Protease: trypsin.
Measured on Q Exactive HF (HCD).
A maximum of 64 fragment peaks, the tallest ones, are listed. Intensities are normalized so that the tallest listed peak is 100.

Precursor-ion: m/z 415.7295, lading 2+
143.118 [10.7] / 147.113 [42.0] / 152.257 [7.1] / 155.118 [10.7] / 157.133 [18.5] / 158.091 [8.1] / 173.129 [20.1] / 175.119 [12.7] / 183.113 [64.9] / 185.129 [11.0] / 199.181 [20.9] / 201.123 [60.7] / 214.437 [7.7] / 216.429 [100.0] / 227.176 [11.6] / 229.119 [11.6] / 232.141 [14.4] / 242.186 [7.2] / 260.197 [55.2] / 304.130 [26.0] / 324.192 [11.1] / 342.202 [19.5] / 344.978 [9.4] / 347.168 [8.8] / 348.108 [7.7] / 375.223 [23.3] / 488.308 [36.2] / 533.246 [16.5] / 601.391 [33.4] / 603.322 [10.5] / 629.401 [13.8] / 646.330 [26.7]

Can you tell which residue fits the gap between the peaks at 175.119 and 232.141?
Measured gap 57.022 versus residue mass 57.021: a match to glycine (G).

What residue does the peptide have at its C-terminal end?
It is arginine (R).

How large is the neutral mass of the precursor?
829.444 Da, i.e. (m/z − 1.00728) × 2.

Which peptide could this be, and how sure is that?
LALWDGR (confidence 0.99)

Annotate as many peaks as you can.
y1 (175.12), y2 (232.14), y3 (347.17), y4 (533.25), y5 (646.33), b2 (185.13), y1-NH3 (158.09), a2 (157.13)

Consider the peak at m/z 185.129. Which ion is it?
The peak at m/z 185.129 is the ion b2, which here means the first 2 residues (LA), charge 1+.